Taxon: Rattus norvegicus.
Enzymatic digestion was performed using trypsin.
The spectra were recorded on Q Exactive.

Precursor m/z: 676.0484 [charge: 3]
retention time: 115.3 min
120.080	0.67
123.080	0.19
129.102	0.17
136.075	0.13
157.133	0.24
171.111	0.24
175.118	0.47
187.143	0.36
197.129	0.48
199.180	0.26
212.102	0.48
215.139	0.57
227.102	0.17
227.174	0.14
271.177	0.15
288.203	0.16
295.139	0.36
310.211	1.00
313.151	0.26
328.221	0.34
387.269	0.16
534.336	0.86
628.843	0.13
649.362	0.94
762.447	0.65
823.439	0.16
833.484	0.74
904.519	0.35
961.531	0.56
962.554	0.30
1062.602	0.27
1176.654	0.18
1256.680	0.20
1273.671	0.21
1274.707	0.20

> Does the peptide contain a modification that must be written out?
No, none to report.

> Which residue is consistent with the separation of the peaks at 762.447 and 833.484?
The gap equals 71.037 and corresponds to alanine (A), which has a residue mass of 71.037.

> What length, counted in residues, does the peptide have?
20 residues long.

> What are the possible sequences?
LTLLGGPTPNTGAALDFVLR
Match confidence: almost certain, 99%

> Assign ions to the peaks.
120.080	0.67 [Imm-F]
123.080	0.19 [?]
129.102	0.17 [?]
136.075	0.13 [?]
157.133	0.24 [?]
171.111	0.24 [internal-LG]
175.118	0.47 [y1]
187.143	0.36 [a2]
197.129	0.48 [b2-H2O]
199.180	0.26 [internal-LL-CO]
212.102	0.48 [internal-PN]
215.139	0.57 [b2]
227.102	0.17 [?]
227.174	0.14 [internal-LL]
271.177	0.15 [y2-NH3]
288.203	0.16 [y2]
295.139	0.36 [internal-TPN-H2O]
310.211	1.00 [b3-H2O]
313.151	0.26 [internal-TPN]
328.221	0.34 [b3]
387.269	0.16 [y3]
534.336	0.86 [y4]
628.843	0.13 [?]
649.362	0.94 [y5]
762.447	0.65 [y6]
823.439	0.16 [?]
833.484	0.74 [y7]
904.519	0.35 [y8]
961.531	0.56 [y9]
962.554	0.30 [?]
1062.602	0.27 [?]
1176.654	0.18 [?]
1256.680	0.20 [?]
1273.671	0.21 [y12]
1274.707	0.20 [?]

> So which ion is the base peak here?
m/z 310.211 is identified as b3-H2O, representing the first 3 residues (LTL), charge 1+ after loss of water.